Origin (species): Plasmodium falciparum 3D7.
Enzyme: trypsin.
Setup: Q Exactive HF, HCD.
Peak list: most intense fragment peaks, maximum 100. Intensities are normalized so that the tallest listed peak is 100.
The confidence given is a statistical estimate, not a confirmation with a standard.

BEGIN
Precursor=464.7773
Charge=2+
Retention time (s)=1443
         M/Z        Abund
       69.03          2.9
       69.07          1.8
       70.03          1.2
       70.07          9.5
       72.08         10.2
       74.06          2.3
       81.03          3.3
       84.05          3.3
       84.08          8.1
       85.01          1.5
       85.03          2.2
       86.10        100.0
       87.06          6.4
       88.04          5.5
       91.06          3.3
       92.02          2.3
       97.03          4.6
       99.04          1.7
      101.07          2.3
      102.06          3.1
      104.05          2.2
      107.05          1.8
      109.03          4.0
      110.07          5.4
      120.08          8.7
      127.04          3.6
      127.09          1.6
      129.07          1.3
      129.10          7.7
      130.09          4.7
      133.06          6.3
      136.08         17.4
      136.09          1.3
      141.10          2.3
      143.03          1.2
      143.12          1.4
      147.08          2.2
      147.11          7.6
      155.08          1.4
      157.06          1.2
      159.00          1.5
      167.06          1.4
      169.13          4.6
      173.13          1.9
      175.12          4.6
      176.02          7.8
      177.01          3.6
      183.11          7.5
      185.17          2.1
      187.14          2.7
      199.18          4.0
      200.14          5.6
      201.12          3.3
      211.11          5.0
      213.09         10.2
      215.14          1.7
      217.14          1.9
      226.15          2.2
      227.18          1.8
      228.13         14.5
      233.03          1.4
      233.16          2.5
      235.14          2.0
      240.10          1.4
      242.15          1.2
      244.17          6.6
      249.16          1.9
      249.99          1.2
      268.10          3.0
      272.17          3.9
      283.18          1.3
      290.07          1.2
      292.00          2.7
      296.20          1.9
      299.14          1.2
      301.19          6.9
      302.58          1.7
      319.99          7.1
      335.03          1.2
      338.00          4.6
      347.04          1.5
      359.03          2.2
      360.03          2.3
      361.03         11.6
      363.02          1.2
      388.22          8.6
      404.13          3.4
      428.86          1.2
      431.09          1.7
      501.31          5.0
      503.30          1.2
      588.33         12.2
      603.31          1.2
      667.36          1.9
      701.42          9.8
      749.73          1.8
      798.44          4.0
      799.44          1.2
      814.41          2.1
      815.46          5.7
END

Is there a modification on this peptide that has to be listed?
No modification to report.

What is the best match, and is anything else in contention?
LNLSLSGPK
Probability correct: 0.99

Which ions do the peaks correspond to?
m/z 86.10: immonium L/I
m/z 228.13: b2
m/z 588.33: y6
m/z 701.42: y7
m/z 70.07: immonium P
m/z 388.22: y4
m/z 84.08: immonium K-NH3
m/z 129.10: y1-H2O
m/z 147.11: y1
m/z 183.11: LS-H2O internal
m/z 301.19: y3
m/z 244.17: y2
m/z 87.06: immonium N
m/z 815.46: y8
m/z 200.14: a2
m/z 501.31: y5
m/z 211.11: b2-NH3
m/z 130.09: y1-NH3
m/z 201.12: LS internal
m/z 226.15: y2-H2O
m/z 173.13: LS-CO internal
m/z 127.09: GP-CO internal
m/z 155.08: GP internal
m/z 283.18: y3-H2O
m/z 242.15: y5-H2O++

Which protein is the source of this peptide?
Aconitate hydratase (PF3D7_1342100, Q8IDR8), residues 377 to 385.

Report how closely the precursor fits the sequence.
Theoretical m/z 464.7767; mass error +1.2 ppm.